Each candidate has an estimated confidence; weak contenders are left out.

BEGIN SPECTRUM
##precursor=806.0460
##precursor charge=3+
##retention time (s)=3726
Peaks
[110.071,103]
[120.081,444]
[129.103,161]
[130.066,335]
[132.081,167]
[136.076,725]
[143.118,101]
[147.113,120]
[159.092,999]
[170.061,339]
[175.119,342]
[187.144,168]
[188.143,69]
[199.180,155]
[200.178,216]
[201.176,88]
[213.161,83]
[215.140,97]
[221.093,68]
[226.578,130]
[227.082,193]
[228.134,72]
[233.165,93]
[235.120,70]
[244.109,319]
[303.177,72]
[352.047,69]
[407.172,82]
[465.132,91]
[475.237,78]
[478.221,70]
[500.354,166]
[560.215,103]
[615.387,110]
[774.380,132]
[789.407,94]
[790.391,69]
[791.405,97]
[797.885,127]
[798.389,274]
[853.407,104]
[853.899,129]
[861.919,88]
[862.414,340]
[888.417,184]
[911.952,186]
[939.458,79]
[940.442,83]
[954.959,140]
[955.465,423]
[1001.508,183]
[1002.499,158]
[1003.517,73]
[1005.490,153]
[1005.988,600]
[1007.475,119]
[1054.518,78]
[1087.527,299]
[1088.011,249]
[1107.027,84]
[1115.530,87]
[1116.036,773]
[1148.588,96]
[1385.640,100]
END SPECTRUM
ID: WGYTSVQGFRDEMEDDIVIR
Chance of being right: 90%
PTMs: none; Molecular formula: C106H158N28O35S; Neutral mass: 2415.116 Da; Stretches of unproven order: S5-V6, G8-D15, I17-I19
Labelled peaks:
120.08  immonium F
136.08  immonium Y
159.09  immonium W
175.12  y1+
244.11  b2+
407.17  b3+
500.35  y4+
615.39  y5+
797.89  y13++
853.41  y14-NH3++
861.92  y14++
954.96  y16++
1005.49  y17++
1107.03  y19-NH3++
1115.53  y19++

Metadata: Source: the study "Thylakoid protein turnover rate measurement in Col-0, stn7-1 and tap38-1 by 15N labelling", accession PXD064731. Sampled organism(s): Arabidopsis thaliana. The study asks how state transitions affect thylakoid protein turnover in Arabidopsis. In vivo 15N labelling was used to measure turnover rates in wild type Col-0 and in stn7-1 and tap38-1 knockout mutants, which are locked in State I and State II respectively. Only two wild-type runs, at labelling time points T0 and T1, are present here. Proteins were proteolysed with trypsin. Acquisition details: instrument Orbitrap Exploris 240, fragmentation HCD.